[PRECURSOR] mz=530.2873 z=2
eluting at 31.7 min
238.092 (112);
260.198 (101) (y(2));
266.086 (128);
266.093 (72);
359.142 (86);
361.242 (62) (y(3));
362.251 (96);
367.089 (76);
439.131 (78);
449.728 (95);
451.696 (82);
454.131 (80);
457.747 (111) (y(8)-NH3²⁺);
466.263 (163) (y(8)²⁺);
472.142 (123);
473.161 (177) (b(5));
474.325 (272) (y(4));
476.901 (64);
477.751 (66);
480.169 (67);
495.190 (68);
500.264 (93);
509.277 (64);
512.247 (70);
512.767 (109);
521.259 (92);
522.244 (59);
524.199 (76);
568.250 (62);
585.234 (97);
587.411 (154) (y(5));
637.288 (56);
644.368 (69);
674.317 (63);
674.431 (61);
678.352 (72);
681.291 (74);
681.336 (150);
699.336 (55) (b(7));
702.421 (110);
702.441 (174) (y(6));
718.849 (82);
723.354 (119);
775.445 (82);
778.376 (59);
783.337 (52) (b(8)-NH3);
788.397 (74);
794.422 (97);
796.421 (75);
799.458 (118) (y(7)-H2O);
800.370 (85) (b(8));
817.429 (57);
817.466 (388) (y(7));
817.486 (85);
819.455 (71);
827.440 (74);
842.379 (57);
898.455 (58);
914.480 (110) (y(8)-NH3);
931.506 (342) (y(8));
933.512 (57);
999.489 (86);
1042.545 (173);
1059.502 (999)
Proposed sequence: AGNDDIITIK [0.99]
Monoisotopic mass: 1058.5608 Da
Explained intensity: 32%
Bond coverage: 7 of 9
Observed mass: 1058.560 Da
Order not fixed by the main ion series: A1-G2, I9-K10

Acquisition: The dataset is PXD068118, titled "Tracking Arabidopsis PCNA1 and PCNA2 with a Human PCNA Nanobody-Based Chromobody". Sample organism: Arabidopsis thaliana. Protease used: trypsin. Measurements were performed with timsTOF Pro 2 as the instrument.